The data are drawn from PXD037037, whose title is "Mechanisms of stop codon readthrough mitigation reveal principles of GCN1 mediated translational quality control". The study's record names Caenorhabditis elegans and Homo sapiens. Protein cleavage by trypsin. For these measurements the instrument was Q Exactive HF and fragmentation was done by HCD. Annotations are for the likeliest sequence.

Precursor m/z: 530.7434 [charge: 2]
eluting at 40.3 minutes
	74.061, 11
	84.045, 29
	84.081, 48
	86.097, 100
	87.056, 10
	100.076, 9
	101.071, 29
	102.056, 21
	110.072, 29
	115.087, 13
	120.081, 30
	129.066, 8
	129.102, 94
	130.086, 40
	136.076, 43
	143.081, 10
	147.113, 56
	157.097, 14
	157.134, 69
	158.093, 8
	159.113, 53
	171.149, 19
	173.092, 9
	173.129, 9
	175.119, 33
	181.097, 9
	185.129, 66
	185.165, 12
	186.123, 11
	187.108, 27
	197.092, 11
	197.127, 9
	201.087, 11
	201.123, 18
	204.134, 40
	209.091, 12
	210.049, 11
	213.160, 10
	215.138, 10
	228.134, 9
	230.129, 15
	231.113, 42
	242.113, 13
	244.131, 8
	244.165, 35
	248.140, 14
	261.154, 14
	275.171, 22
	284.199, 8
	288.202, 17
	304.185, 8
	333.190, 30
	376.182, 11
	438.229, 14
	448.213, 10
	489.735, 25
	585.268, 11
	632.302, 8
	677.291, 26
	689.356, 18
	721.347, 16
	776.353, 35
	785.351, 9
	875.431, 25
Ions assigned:
m/z 147.113: y1+ +K
m/z 204.134: y2+ +G
m/z 275.171: y3+ +A
m/z 585.268: y5+ +M[+15.9949]Y
m/z 785.351: y7+ +AE
m/z 129.102: y1-H2O+
m/z 130.086: y1-NH3+
m/z 186.123: y2-H2O+
m/z 187.108: y2-NH3+
m/z 721.347: y7-CH4SO+
m/z 101.071: a1+
m/z 248.140: a2+
m/z 84.045: immonium E-H2O
m/z 84.081: immonium K-NH3
m/z 102.056: immonium E
m/z 120.081: immonium F
m/z 136.076: immonium Y
Rank 1: QFAEM[+15.9949]YAGK
Confidence: high
Mods: oxidation on M5; Formula: C47H69N11O15S; Calculated monoisotopic mass: 1059.4695 Da; Mass error: +2.6 ppm; Protein match: Elongation factor 2 (eef-2, P29691); Species: Caenorhabditis elegans; Observed mass: 1059.472 Da; Order taken from the database: Q1-F2, A3-E4, M5-Y6
Likely interfering peptide: ALVVNDDGTR, 2+, precursor 530.28. Ions: y1+ 175.119, b2+ 185.129, b3+ 284.199, y3+ 333.190, y4+ 448.213, y7+ 776.353